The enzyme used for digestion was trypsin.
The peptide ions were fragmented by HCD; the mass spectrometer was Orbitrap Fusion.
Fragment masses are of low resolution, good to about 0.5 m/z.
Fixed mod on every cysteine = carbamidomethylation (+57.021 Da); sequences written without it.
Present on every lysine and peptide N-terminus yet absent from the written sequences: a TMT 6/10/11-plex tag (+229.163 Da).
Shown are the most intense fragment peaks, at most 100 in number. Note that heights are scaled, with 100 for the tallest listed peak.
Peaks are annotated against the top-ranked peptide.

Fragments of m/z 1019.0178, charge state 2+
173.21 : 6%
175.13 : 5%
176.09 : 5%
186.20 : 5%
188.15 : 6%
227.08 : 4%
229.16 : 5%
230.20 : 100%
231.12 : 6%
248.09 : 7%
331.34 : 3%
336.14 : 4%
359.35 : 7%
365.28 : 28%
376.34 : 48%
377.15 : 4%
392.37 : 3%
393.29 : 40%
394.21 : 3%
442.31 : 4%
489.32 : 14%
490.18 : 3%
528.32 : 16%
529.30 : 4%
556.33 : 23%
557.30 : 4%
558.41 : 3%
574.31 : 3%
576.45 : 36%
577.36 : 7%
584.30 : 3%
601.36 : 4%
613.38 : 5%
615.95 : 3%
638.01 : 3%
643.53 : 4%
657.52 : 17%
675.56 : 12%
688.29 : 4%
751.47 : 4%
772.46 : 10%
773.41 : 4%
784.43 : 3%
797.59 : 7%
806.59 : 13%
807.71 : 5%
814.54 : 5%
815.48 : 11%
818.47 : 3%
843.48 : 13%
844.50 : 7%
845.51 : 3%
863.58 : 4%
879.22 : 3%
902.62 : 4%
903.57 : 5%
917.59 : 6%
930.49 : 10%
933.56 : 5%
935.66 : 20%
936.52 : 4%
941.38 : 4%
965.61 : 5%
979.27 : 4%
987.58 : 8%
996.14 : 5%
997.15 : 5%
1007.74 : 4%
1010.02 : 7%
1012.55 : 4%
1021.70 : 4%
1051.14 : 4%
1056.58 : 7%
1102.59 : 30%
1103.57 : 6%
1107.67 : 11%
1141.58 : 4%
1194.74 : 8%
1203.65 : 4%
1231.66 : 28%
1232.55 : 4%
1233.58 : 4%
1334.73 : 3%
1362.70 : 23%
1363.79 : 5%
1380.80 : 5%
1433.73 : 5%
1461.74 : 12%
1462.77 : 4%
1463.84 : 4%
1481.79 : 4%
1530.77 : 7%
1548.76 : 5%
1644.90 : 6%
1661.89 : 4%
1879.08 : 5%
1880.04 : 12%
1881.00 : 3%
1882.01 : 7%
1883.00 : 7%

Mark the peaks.
y1-NH3 at 359.35, a1 at 365.28, y1 at 376.34, y1 M+1 at 377.15, b1 at 393.29, b1 M+1 at 394.21, y2 at 489.32, y2 M+1 at 490.18, a2 at 528.32, b2 at 556.33, b2 M+1 at 557.30, y3 at 576.45, y3 M+1 at 577.36, b3 or y4-H2O at 657.52, y4 at 675.56, b4 at 772.46, b4 M+1 at 773.41, y5 at 806.59, y5 M+1 at 807.71, a5 at 815.48, b5 at 843.48, b5 M+1 at 844.50, a6 at 902.62, y6-H2O at 917.59, b6 at 930.49, y6 at 935.66, y6 M+1 at 936.52, b7 at 987.58, b8 at 1102.59, b8 M+1 at 1103.57, y8 at 1107.67, y9 at 1194.74, a9 at 1203.65, b9 at 1231.66, b9 M+1 at 1232.55, b10 at 1362.70, y11 at 1380.80, a11 at 1433.73, b11 at 1461.74, b11 M+1 at 1462.77, y12 at 1481.79, b12-H2O at 1530.77, b12 at 1548.76, y13 at 1644.90, b13 at 1661.89

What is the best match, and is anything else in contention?
YYTS(+27.99)ASGDEMVSLK
Reliability: probable
Other contenders: none found

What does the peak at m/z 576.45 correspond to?
m/z 576.45 is assigned as y3, that is, the last 3 residues (SLK), charge 1+.

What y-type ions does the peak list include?
y1, y2, y3, y4, y5, y6, y8, y9, y11, y12 and y13.